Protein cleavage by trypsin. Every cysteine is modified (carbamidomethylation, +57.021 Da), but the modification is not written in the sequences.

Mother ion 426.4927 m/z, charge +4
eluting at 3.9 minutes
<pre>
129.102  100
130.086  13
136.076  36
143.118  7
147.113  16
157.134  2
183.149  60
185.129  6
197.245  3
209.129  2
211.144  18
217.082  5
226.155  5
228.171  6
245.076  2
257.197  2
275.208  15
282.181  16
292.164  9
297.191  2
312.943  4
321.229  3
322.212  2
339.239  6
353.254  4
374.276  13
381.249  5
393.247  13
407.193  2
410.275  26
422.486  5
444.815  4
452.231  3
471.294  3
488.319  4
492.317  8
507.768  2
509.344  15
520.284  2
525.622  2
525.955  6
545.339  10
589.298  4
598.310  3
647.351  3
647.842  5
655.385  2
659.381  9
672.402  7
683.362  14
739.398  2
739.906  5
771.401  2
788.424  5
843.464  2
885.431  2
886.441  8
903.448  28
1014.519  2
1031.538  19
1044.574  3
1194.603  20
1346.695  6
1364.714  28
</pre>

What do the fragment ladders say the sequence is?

Precursor: m/z 426.4927; charge: 4+; neutral mass: 1701.942 Da.

y ladder, starting at 19.018 for water plus a proton, read from the C-terminus:
y1 147.113: +128.095 = K
y2 275.208: +128.095 = K
y3 374.276: +99.068 = V
y4 488.319: +114.043 = N
y5 545.339: +57.020 = G
y6 659.381: +114.042 = N
y7 788.424: +129.043 = E
y8 903.448: +115.024 = D
y9 1031.538: +128.090 = K
y10 1194.603: +163.065 = Y
y12 1364.714: +170.111 = a gap that could be A + V, or G + L/I
MH+ exceeds the last y ion by 338.23, corresponding to unidentified residues

b fragments, read from the N-terminus, starting with one proton (1.007):
b2 226.155: +225.148 = a gap that could be K + P
b3 339.239: +113.084 = L/I
b4 410.275: +71.036 = A
b5 509.344: +99.069 = V
b6 672.402: +163.058 = Y
b? 1044.574: +372.172 = possibly W + W

Sequence with mass gaps: <gap 225.148>LAVYKDENGNVKK. Leu and Ile weigh the same, so both are written L.

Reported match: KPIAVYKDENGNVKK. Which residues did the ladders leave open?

The gap of 225.148 is KP, calculated 225.148.
Whole peptide: calculated 1701.941 Da, measured 1701.942.

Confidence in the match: 99%
Annotated peaks:
129.102 → y1-H2O+
130.086 → y1-NH3+
136.076 → imm. Y
147.113 → y1+
157.134 → internal IA-CO
183.149 → internal PI-CO
185.129 → internal IA
209.129 → b2-NH3+
211.144 → internal PI
217.082 → internal DE-CO
226.155 → b2+
228.171 → internal VK
245.076 → internal DE
257.197 → y2-H2O+
275.208 → y2+
282.181 → internal PIA
292.164 → internal YK
321.229 → b3-H2O+
322.212 → b3-NH3+
339.239 → b3+
374.276 → y3+
381.249 → internal PIAV
393.247 → b4-NH3+
407.193 → internal YKD
410.275 → b4+
452.231 → y8++
471.294 → y4-NH3+
488.319 → y4+
492.317 → b5-NH3+
507.768 → y9-NH3++
509.344 → b5+
525.622 → y14+++
545.339 → y5+
589.298 → y10-NH3++
647.351 → y11++
655.385 → b6-NH3+
659.381 → y6+
672.402 → b6+
739.398 → y13++
771.401 → y7-NH3+
788.424 → y7+
885.431 → y8-H2O+
903.448 → y8+
1014.519 → y9-NH3+
1031.538 → y9+
1044.574 → b9+
1194.603 → y10+
1346.695 → y12-H2O+
1364.714 → y12+